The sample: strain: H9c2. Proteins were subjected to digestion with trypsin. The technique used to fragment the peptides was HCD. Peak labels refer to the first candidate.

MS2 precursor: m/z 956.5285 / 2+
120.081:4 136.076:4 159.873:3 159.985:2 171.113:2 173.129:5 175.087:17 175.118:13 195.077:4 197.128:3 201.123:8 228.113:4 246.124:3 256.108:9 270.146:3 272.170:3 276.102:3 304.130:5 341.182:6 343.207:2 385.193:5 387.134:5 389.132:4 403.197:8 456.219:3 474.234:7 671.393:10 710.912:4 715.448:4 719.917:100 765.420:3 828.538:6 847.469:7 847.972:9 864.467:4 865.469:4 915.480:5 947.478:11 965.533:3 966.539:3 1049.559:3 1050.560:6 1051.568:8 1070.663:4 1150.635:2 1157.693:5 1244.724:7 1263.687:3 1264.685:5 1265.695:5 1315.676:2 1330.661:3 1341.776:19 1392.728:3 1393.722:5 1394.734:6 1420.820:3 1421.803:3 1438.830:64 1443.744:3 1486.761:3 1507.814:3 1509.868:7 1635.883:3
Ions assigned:
mz,ion
173.129,a2
175.118,y1
201.123,b2
304.130,TW(+15.99) internal
385.193,b3-H2O
403.197,b3
456.219,b4-H2O
474.234,b4
671.393,y12^2
710.912,y13-H2O^2
715.448,y6
719.917,y13^2
828.538,y7
847.469,y15-H2O^2
847.972,y15-H2O^2+i
1070.663,y9
1157.693,y10
1244.724,y11
1341.776,y12
1420.820,y13-H2O
1421.803,y13-NH3
1438.830,y13
1509.868,y14
Sequence: VTW(+15.99)APPSSIELTNLLVR (prob. 90%)
Modifications: oxidation on W3
Elemental formula: C87H142N22O26
Monoisotopic mass: 1911.0466 Da
Precursor mass error: -2.2 ppm
Matched intensity: 63%
Backbone bonds with an ion: 10 of 16
Neutral mass: 1911.042 Da